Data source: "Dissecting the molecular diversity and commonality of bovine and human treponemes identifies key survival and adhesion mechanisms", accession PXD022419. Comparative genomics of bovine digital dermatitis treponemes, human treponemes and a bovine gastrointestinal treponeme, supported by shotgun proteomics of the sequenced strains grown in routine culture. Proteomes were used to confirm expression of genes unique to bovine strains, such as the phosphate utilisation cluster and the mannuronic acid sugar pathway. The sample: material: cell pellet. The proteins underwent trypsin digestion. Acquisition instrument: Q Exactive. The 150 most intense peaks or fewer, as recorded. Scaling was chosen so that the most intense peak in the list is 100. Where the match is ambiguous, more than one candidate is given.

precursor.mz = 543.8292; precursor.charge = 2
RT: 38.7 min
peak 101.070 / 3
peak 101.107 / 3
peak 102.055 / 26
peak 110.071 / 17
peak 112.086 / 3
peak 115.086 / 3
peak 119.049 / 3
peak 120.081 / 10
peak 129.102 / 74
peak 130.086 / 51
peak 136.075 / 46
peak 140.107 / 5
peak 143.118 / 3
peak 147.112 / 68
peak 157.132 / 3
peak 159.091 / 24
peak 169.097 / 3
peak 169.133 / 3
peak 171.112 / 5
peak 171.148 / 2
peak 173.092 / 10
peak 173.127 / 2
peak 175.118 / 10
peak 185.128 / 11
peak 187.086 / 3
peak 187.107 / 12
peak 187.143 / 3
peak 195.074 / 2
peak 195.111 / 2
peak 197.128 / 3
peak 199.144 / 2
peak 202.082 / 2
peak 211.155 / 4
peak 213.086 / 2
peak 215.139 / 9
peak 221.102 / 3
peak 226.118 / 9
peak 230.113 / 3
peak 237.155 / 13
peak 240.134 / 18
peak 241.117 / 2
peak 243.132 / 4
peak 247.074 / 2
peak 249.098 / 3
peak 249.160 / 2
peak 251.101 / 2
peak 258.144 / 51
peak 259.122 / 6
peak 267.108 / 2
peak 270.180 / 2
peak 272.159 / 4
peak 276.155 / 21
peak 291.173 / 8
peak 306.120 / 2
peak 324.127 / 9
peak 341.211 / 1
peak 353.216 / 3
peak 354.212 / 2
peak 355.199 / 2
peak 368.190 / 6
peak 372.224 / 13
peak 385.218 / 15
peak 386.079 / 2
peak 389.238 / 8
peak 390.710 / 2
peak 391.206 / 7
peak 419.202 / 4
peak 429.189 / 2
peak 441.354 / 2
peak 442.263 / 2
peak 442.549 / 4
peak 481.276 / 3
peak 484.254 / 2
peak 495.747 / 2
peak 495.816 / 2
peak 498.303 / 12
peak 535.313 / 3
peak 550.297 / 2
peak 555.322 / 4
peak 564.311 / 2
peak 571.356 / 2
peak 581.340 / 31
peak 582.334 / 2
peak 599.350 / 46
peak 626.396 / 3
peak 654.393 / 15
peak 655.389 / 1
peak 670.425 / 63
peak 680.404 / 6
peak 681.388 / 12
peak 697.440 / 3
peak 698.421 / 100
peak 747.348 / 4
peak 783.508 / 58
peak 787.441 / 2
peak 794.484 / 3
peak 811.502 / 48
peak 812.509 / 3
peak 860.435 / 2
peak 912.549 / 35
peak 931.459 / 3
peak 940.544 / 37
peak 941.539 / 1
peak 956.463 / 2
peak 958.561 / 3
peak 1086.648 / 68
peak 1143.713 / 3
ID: RVEITVLEK
P(correct): 99%
Alternative assignments: none in contention
PTMs: none
Calculated monoisotopic mass: 1085.6445 Da
Precursor error: -0.6 ppm
Explained intensity: 70%
Bond coverage: 6 of 8
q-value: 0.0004
Precursor neutral mass: 1085.644 Da
Peak labels: imm(K) at 101.11; imm(E) at 102.06; imm(R-NH3) at 112.09; y1-H2O at 129.10; y1-NH3 at 130.09; y1 at 147.11; IT-CO internal at 187.14; IT-H2O internal at 197.13; IT internal at 215.14; EI internal at 243.13; y2-H2O at 258.14; y2 at 276.16; b5-H2O 2+ at 291.17; b3-NH3 at 368.19; b3 at 385.22; y3 at 389.24; b4-NH3 at 481.28; b4 at 498.30; precursor-NH3 2+ at 535.31; a5 at 571.36; b5-H2O at 581.34; b5 at 599.35; a6 at 670.43; b6-H2O at 680.40; b6-NH3 at 681.39; b6 at 698.42; a7 at 783.51; b7 at 811.50; b7 13C at 812.51; a8 at 912.55; b8 at 940.54; precursor at 1086.65